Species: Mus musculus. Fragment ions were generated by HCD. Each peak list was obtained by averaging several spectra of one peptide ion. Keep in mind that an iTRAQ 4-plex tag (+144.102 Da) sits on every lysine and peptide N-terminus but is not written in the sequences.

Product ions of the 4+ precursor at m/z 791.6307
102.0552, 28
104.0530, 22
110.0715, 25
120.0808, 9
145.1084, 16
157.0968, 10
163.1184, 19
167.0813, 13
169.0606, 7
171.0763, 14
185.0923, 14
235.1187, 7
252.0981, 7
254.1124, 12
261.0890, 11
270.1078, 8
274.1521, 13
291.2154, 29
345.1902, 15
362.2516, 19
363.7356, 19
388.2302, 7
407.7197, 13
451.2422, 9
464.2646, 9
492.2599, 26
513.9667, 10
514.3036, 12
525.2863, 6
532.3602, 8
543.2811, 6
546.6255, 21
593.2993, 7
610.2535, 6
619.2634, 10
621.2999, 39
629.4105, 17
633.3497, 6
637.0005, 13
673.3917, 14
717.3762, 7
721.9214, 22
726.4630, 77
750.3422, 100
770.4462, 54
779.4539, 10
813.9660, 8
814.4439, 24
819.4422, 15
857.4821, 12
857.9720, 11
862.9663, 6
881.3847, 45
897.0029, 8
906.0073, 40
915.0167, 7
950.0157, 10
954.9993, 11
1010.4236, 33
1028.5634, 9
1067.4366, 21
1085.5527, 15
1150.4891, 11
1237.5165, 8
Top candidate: EAFEEMEGTSPSSPPHSVARS(ph)PPGLAK
Conf.: leaning, 80%
Alternatives: EAFEEMEGTSPSSPPHS(ph)VARSPPGLAK (doubtful, 15%)
Source protein: Tensin-1 (Tns1, E9Q0S6) | Protein positions: 1106-1132 | Protein's organism: Mus musculus
Explained peaks, taking the likeliest candidate:
  750.3422 b5
  726.4630 y6
  770.4462 y14-H3PO4++
  881.3847 b6
  906.0073 y17-H3PO4++
  621.2999 b4
  1010.4236 b7
  291.2154 y1
  102.0552 Imm-E
  492.2599 b3
  110.0715 Imm-H
  104.0530 Imm-M
  721.9214 y13-H3PO4++
  1067.4366 b8
  546.6255 y14+++
  363.7356 y6++
  362.2516 y2
  629.4105 y5
  145.1084 tag ion
  345.1902 b2
  819.4422 y14++
  673.3917 y12-H3PO4++
  185.0923 SP internal
  637.0005 y17+++
  167.0813 SP-H2O internal
  274.1521 b1
  857.4821 y16-H3PO4++
  1150.4891 b9-H2O
  857.9720 y16-H3PO4++ M+1
  954.9993 y17++
  261.0890 EM internal
  157.0968 SP-CO internal
  1028.5634 y20-H3PO4++
  464.2646 a3
  120.0808 Imm-F
  532.3602 y4
  1237.5165 b10-H2O
  813.9660 y15-H3PO4++
  235.1187 PH internal
  593.2993 a4
  525.2863 y8++